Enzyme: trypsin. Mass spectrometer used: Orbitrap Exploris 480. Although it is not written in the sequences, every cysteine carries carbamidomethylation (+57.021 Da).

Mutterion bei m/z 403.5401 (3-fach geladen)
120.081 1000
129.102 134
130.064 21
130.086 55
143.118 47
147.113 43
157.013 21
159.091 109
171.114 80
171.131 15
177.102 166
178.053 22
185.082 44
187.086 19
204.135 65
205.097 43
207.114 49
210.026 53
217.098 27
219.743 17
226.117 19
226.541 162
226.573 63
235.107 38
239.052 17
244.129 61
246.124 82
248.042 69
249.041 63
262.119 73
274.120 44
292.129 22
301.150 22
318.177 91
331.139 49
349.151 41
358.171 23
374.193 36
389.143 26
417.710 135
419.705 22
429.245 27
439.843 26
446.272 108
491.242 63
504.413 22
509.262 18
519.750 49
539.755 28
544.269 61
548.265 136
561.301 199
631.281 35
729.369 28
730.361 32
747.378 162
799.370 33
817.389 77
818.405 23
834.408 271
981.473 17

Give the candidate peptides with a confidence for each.
1. LGGFSWDKNGK [99%]

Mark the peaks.
147.113  y1
204.135  y2
318.177  y3
446.272  y4
561.301  y5
747.378  y6
374.193  y6(2+)
834.408  y7
417.710  y7(2+)
981.473  y8
491.242  y8(2+)
519.750  y9(2+)
548.265  y10(2+)
171.114  b2
129.102  y1-18
130.086  y1-17
301.150  y3-17
429.245  y4-17
544.269  y5-17
729.369  y6-18
730.361  y6-17
817.389  y7-17
539.755  y10-17(2+)
143.118  a2
177.102  int GF-28
205.097  int GF
207.114  int FS-28
217.098  int FS-18
235.107  int FS
244.129  int DK
246.124  int SW-28
262.119  int GGF
274.120  int SW
292.129  int GFS
349.151  int GGFS
358.171  int DKN
389.143  int SWD
120.081  imm F
159.091  imm W

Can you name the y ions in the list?
y1, y2, y3, y4, y5, y6, y7, y8, y9 and y10.

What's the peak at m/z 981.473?
The peak at m/z 981.473 is the ion y8, which here means the last 8 residues (FSWDKNGK), charge 1+.

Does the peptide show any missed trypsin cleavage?
missed=1; after K8.